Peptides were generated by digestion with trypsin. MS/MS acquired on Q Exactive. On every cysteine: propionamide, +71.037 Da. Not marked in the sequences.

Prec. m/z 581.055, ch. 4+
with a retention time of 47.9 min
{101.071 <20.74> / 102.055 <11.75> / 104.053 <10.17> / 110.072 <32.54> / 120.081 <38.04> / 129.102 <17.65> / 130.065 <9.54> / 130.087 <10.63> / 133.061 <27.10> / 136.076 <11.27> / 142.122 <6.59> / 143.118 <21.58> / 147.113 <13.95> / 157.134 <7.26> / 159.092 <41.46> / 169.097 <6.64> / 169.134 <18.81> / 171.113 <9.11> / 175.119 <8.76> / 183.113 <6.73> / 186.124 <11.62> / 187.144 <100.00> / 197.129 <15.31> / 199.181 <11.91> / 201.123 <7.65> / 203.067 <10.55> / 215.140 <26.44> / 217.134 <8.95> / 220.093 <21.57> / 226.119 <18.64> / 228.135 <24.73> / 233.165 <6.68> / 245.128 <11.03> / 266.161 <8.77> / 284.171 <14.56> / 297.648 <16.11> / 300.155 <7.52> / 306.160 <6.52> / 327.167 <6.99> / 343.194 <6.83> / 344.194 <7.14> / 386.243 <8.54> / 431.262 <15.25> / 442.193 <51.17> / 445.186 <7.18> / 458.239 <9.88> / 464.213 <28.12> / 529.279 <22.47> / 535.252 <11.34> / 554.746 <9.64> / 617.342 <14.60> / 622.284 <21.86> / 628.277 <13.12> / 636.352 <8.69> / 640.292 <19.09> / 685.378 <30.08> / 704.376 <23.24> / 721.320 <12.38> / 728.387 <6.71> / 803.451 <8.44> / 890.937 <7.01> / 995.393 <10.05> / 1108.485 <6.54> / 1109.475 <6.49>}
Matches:
- TIINVMEMHHALQVSWGNLK | probable
Modifications: none
Chemical formula: C103H165N29O28S2
Calculated monoisotopic mass: 2320.1820 Da
Explained intensity: 36%
Backbone bonds with an ion: 7 of 19
Residues whose order the peaks leave open: T1-I2, I3-V5, M6-Q13, G17-L19
Peak annotations: a2 (187.144), imm W (159.092), imm H (110.072), b2 (215.140), y6 (704.376), imm Q (101.071), y1-H2O (129.102), b2-H2O (197.129), y4 (431.262), y5 (617.342), y1 (147.113), imm E (102.055), y1-NH3 (130.087), imm M (104.053), y7 (803.451), internal SWGN (445.186), y15(2+) (890.937)